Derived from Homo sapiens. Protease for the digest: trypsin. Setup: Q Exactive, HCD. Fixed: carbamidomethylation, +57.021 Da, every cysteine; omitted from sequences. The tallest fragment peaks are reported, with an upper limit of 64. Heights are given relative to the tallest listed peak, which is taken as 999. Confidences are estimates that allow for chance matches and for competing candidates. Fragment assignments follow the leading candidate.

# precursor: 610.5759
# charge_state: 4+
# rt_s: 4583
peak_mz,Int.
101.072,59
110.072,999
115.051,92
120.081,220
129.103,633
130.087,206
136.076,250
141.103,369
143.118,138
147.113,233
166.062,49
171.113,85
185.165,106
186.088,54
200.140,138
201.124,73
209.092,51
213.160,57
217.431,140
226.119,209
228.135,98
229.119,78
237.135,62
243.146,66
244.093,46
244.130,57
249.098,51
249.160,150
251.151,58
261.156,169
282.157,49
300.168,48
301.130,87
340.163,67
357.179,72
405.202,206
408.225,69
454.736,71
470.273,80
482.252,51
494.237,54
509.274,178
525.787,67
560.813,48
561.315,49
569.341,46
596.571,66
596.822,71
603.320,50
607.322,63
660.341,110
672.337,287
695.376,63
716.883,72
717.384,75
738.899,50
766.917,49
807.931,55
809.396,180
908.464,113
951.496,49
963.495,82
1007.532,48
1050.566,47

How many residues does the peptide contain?
The peptide has 19 residues.

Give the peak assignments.
y1 147.11; y2 261.16; y3 408.23; y4 509.27; y5 672.34; y6 809.40; y6++ 405.20; y7 908.46; y7++ 454.74; y8 1007.53; y9++ 560.81; y12++ 738.90; b3 470.27; b4 569.34; b7 963.50; b7++ 482.25; b10++ 660.34; b11++ 716.88; y1-H2O 129.10; y1-NH3 130.09; y2-H2O 243.15; y2-NH3 244.13; b2-NH3 340.16; int LV-CO 185.17; int NL-CO 200.14; int VE-CO 201.12; int LV 213.16; int NL 228.14; int VE 229.12; int VH 237.14; int QD 244.09; int HI 251.15; int HY 301.13; int VEQ 357.18; int VEQH 494.24; immonium Q 101.07; immonium H 110.07; immonium F 120.08; immonium Y 136.08; y9++ iso1 561.32; b11++ iso1 717.38

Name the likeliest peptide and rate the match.
  K[GG]NLVEQHIQDIVVHYTFNK	99%

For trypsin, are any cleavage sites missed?
The peptide contains none.